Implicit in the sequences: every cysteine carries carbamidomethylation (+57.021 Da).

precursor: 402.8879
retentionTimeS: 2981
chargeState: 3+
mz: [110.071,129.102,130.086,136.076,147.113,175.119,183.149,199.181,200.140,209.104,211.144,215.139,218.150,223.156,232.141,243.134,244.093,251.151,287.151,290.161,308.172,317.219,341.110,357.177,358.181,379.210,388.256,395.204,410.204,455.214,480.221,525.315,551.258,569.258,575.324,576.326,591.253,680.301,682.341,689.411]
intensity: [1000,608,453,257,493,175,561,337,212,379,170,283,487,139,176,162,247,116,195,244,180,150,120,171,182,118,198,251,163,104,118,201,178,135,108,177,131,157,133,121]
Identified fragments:
y1: 147.113
y2: 218.150
y3: 317.219
y4: 388.256
y5: 525.315
b2: 211.144
b4: 455.214
b5: 569.258
b6: 682.341
b7(2+): 410.204
y1-H2O: 129.102
y1-NH3: 130.086
y2-H2O: 200.140
a2: 183.149
internal HA: 209.104
internal LE-CO: 215.139
internal IH-CO: 223.156
internal LE: 243.134
internal IH: 251.151
internal HAV: 308.172
internal HAVA: 379.210
internal DNIH: 480.221
imm H: 110.071
Suggested sequence: PLEDNIHAVAK
Probability: 90%
Close rivals: none close
Formula: C53H87N15O17
Precursor mass error: +1.2 ppm
Intensity explained: 67%
Bonds covered: 8 of 10
Neutral mass: 1205.642 Da

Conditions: The sample was taken from Fusobacterium nucleatum subsp. nucleatum ATCC 23726. The proteins were cleaved with trypsin. Acquisition details: instrument Orbitrap Fusion, fragmentation HCD.